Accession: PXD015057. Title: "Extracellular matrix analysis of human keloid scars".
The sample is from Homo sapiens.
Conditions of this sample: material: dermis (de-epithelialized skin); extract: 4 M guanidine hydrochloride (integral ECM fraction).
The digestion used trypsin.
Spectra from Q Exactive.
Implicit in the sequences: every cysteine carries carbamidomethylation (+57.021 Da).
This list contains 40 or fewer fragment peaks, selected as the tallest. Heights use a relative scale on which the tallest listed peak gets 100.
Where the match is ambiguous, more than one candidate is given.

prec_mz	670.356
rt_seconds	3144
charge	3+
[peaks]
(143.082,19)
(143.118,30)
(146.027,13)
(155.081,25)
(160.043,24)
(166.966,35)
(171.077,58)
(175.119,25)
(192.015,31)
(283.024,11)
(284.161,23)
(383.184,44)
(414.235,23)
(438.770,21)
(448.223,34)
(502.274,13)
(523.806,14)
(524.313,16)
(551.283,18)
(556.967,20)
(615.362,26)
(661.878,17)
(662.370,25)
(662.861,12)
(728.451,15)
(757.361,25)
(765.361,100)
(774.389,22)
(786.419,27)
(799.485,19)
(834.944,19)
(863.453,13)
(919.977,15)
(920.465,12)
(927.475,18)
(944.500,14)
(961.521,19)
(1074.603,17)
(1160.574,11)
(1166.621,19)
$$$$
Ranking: {"GLP[Oxidation]GPP[Oxidation]GIKGPAGIP[Oxidation]GFP[Oxidation]GMK": "70%", "GLP[Oxidation]GPP[Oxidation]GIKGPAGIP[Oxidation]GFPGM[Oxidation]K": "5%", "other": "25%"}
Same sequence; the site is what is uncertain.
What each peak is, assuming the first:
a2	143.12
b3	284.16
y7++	383.18
y4	448.22
b6	551.28
y7	765.36
y16++	786.42
y17++	834.94
y18++	863.45
y19++	919.98
b12	1074.60
y12	1160.57